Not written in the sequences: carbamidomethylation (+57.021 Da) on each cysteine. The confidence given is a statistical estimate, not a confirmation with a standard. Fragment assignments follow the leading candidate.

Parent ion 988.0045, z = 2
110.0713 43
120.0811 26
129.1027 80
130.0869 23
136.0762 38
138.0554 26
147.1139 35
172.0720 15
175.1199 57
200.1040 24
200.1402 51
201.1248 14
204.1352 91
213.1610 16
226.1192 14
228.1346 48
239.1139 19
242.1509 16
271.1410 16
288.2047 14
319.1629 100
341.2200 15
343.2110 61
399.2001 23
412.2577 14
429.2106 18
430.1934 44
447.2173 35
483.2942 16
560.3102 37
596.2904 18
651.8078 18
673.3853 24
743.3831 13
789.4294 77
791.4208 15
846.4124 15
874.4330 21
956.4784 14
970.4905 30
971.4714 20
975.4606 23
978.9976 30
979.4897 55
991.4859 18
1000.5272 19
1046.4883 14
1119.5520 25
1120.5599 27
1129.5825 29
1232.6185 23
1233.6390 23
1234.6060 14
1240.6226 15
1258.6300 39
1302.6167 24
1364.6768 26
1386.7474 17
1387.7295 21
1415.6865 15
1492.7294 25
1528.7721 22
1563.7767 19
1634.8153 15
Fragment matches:
- 136.0762: Y immonium
- 175.1199: y1
- 213.1610: b2
- 271.1410: internal QAA
- 341.2200: b3
- 343.2110: y3
- 412.2577: b4
- 483.2942: b5
- 743.3831: b7
- 789.4294: y7
- 978.9976: p-H2O 2+
- 979.4897: p-NH3 2+
- 991.4859: y9
- 1119.5520: y10
- 1120.5599: y10 M+1
- 1232.6185: y11
- 1492.7294: y13
- 1563.7767: y14
- 1634.8153: y15
Candidate: LVQAAQ[Deamidated]MLQSDPYSVPAR
Estimated confidence: about even
Measured neutral mass: 1973.994 Da

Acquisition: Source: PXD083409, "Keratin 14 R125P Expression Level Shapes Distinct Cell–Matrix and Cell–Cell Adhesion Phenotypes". The sample analysed here came from Homo sapiens. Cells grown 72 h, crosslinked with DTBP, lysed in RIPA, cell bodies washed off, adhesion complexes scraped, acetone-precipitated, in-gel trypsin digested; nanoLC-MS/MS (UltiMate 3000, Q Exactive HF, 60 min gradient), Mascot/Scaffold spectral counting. Sample details: material: integrin adhesion complexes from keratinocytes; time: 72 h culture; extract: DTBP-crosslinked integrin adhesion complex isolation, in-gel trypsin digestion. Enzyme used for proteolysis: trypsin. Source instrument: Q Exactive HF.